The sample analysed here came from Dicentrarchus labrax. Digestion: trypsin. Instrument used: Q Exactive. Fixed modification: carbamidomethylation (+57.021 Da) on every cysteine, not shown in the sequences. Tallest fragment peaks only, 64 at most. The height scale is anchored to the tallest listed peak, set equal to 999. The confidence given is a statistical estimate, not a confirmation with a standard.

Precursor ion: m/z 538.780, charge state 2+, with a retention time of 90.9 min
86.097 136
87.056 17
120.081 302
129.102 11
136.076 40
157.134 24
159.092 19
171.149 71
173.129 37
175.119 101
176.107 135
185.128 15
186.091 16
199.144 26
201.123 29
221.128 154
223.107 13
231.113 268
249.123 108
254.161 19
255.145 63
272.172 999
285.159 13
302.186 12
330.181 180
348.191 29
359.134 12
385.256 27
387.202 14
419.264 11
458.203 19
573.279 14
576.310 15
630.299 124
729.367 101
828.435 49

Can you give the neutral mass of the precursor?
1075.545 Da, calculated as (m/z − 1.00728) × 2.

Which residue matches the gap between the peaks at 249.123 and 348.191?
Here the gap is 99.068, a match for valine (V) with its residue mass of 99.068.

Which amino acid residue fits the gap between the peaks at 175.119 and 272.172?
The separation is 97.053, consistent with proline (P) at residue mass 97.053.

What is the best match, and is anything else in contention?
FTVVGWDPR [very strong, 99%]

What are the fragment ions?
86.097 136 unassigned
87.056 17 unassigned
120.081 302 Imm-F
129.102 11 unassigned
136.076 40 unassigned
157.134 24 unassigned
159.092 19 Imm-W
171.149 71 internal VV-CO
173.129 37 internal TV-CO
175.119 101 y1
176.107 135 unassigned
185.128 15 unassigned
186.091 16 unassigned
199.144 26 internal VV
201.123 29 internal TV
221.128 154 a2
223.107 13 unassigned
231.113 268 b2-H2O
249.123 108 b2
254.161 19 y2-H2O
255.145 63 y2-NH3
272.172 999 y2
285.159 13 unassigned
302.186 12 unassigned
330.181 180 b3-H2O
348.191 29 b3
359.134 12 internal GWD
385.256 27 unassigned
387.202 14 y3
419.264 11 unassigned
458.203 19 internal VGWD
573.279 14 y4
576.310 15 unassigned
630.299 124 y5
729.367 101 y6
828.435 49 y7

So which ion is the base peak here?
It is y2 at m/z 272.172: the last 2 residues (PR), charge 1+.